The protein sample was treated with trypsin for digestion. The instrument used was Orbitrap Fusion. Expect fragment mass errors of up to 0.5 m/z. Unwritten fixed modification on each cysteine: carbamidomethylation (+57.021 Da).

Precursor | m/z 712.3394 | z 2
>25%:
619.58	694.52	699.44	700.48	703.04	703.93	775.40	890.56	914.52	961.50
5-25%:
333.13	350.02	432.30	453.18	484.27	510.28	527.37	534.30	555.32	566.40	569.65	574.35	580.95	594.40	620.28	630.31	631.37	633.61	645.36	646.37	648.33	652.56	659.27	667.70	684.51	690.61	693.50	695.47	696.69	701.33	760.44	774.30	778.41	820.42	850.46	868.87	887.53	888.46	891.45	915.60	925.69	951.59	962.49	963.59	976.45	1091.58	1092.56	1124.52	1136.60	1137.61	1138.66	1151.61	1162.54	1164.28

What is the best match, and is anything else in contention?
ADYLADEDVVASR, probability 99%

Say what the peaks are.
y3 at 333.13 | b3 at 350.02 | y4 at 432.30 | b5 at 534.30 | y11²⁺ at 619.58 | y6 at 646.37 | prec-H2O²⁺ at 703.04 | b7-H2O at 760.44 | y7 at 775.40 | b7 at 778.41 | y8 at 890.56 | y8+i at 891.45 | y9 at 961.50 | y9+i at 962.49 | b10 at 1091.58 | b11 at 1162.54